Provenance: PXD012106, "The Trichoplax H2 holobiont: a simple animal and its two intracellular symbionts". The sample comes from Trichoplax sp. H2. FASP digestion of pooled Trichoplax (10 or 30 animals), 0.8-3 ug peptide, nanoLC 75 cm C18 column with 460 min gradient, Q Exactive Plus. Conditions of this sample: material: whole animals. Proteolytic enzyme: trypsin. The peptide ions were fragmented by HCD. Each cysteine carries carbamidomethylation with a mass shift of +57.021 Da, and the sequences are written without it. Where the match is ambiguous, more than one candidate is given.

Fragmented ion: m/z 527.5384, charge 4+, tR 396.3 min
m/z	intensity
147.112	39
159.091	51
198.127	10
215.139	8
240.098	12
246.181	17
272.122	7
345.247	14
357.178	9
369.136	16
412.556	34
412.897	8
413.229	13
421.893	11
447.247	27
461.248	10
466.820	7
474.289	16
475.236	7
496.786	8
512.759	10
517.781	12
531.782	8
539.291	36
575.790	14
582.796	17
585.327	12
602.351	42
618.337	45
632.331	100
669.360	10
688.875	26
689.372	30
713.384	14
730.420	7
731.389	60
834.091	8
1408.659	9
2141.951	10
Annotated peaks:
147.112 → y(1)
246.181 → y(2)
345.247 → y(3)
474.289 → y(4)
602.351 → y(5)
731.389 → y(6)
461.248 → b(7)²⁺
539.291 → b(9)²⁺
632.331 → b(10)²⁺
421.893 → b(10)³⁺
688.875 → b(11)²⁺
585.327 → y(5)-NH3
713.384 → y(6)-H2O
357.178 → int QEV
159.091 → immonium W
689.372 → b(11)²⁺+i
Peptide: RQEKEHIVGWLEQEVVK 0.99
Calculated mass: 2106.1222 Da
Backbone bonds with an ion: 9 of 16
Source protein: ATP synthase subunit b (TRIADDRAFT_63741, B3RRP7)
Location: 205-221
Precursor neutral mass: 2106.124 Da
Residues whose order the peaks leave open: R1-I7, V8-G9